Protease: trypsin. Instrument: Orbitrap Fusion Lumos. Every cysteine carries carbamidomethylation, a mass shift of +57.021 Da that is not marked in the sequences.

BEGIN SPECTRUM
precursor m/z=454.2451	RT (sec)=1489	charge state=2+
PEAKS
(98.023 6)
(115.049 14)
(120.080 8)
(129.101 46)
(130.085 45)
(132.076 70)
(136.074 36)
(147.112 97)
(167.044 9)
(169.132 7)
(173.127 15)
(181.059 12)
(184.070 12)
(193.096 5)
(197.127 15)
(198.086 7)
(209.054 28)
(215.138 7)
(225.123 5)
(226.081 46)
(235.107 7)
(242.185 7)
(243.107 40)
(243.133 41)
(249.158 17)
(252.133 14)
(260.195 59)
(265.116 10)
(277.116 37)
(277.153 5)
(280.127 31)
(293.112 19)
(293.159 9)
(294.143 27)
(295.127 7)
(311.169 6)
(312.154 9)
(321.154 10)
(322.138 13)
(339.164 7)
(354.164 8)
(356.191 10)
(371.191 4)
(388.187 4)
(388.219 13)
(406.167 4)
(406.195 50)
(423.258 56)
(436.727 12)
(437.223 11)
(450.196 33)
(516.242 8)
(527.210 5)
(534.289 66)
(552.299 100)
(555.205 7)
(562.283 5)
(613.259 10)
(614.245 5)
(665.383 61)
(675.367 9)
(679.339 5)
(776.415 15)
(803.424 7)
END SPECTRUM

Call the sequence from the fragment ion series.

The neutral mass is 906.476 Da for the 2+ precursor at m/z 454.2451.

The y ions, taken from the C-terminus, build up from water plus a proton (19.018):
y1 147.112: +128.094 = K
y2 260.195: +113.083 = L/I
y3 423.258: +163.063 = Y
y4 552.299: +129.041 = E
y5 665.383: +113.084 = L/I
What remains between the final y ion and the whole peptide (MH+)? 242.10 = a gap consistent with N + Q

We read the b series from the N-terminus, starting from a proton (1.007):
b2 243.107: +242.100 = a gap consistent with N + Q
b3 356.191: +113.084 = L/I

Sequence with mass gaps: {242.100}LEYLK. L is written for L/I.

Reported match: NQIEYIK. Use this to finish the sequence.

- NQ: calculated 242.102, observed 242.100
The peptide's calculated mass is 906.481 Da.

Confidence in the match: very high
Fragment assignments: 552.299 [y4], 147.112 [y1], 534.289 [y4-H2O], 665.383 [y5], 260.195 [y2], 423.258 [y3], 406.195 [internal-IEY], 226.081 [b2-NH3], 129.101 [y1-H2O], 130.085 [y1-NH3], 243.133 [internal-IE], 243.107 [b2], 136.074 [imm. Y], 293.112 [internal-EY], 249.158 [internal-YI-CO], 776.415 [y6-NH3], 388.219 [y6-H2O^2+], 356.191 [b3], 265.116 [internal-EY-CO], 242.185 [y2-H2O], 215.138 [internal-IE-CO], 339.164 [b3-NH3], 277.153 [internal-YI], 225.123 [internal-IE-H2O], 388.187 [internal-IEY-H2O], 371.191 [internal-QIE]